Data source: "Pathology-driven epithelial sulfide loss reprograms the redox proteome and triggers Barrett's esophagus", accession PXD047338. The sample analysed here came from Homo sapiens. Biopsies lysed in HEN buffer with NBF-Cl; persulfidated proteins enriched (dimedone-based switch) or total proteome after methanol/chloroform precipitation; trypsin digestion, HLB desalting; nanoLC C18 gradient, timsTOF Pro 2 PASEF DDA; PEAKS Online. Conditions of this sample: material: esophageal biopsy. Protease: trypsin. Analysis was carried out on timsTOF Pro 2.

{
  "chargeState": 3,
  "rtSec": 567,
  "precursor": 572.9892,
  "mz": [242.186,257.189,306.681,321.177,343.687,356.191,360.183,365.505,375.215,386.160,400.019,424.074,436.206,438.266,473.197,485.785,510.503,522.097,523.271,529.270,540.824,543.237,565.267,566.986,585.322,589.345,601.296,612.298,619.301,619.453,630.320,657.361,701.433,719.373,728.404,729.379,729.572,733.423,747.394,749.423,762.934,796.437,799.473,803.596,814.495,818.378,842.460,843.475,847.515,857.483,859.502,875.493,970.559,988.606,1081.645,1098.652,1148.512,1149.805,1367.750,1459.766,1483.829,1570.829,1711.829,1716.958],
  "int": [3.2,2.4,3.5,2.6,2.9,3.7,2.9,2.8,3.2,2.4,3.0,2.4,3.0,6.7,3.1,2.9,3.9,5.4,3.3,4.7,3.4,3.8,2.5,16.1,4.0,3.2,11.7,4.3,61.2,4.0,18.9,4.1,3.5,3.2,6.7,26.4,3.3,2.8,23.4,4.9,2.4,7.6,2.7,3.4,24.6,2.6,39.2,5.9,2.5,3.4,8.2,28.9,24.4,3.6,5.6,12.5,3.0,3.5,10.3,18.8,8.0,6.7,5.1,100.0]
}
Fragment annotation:
m/z 242.186: internal IK
m/z 321.177: y3+
m/z 356.191: b7-H2O++
m/z 360.183: y4-H2O+
m/z 473.197: internal PSGGSS
m/z 485.785: b9++
m/z 529.270: b5+
m/z 540.824: b10-H2O++
m/z 566.986: p-H2O+++
m/z 585.322: internal PSSTVI
m/z 589.345: b11-H2O++
m/z 601.296: y7-H2O+
m/z 612.298: b6-H2O+
m/z 619.301: y7+
m/z 630.320: b6+
m/z 729.379: b7+
m/z 733.423: b15-H2O++
m/z 747.394: y8+
m/z 842.460: b8+
m/z 857.483: y9-H2O+
m/z 875.493: y9+
m/z 970.559: b9+
m/z 1081.645: b10-NH3+
m/z 1098.652: b10+
m/z 1483.829: b15+
m/z 1570.829: b16+
m/z 1716.958: p+
Candidates, best first:
1. TRPSSTVIKKPSGGSSK (99%)
Mods: none; Error: -4.2 ppm; Explained intensity: 70%; Bonds covered: 9 of 16; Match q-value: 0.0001; Source protein: Heterochromatin protein 1-binding protein 3 (HP1BP3, Q5SSJ5); Protein positions: 509-525; Taxon: Homo sapiens